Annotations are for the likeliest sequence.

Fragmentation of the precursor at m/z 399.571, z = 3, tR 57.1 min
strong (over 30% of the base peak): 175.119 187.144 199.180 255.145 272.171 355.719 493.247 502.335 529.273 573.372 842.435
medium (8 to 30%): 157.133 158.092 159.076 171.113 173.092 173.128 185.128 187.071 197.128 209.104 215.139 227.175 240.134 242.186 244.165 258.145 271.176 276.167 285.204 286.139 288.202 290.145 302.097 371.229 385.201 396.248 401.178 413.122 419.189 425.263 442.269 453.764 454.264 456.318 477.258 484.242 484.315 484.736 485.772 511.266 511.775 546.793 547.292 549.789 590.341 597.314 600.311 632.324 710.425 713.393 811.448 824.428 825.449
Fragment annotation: y1 +R at 175.12 | y2 +P at 272.17 | y5 +EGA at 529.27 | y6 +A at 600.31 | y7 +I at 713.39 | y8 +E at 842.44 | y9^2 +K at 485.77 | b2 +IL at 227.18 | b4 +KE at 484.32 | y1-NH3 at 158.09 | y2-NH3 at 255.15 | y5-H2O at 511.27 | y8-H2O at 824.43 | y9-NH3^2 at 477.26 | b9-H2O^2 at 454.26 | a2 at 199.18 | a4 at 456.32 | LKE internal at 371.23 | KEIA internal at 442.27
Leading candidate: ILKEIAEGAPR
Posterior probability: 99%
Modified residues: none | Calculated mass: 1195.6925 Da | Cleavages seen: 7 of 10 | Taxon: Ruegeria pomeroyi | Order not shown by the fragments: E7-A9

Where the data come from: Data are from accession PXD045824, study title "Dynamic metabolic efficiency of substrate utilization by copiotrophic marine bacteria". Organisms in this study: Alteromonas macleodii and Ruegeria pomeroyi DSS-3. Proteins were proteolysed with trypsin. Recorded on Orbitrap Fusion.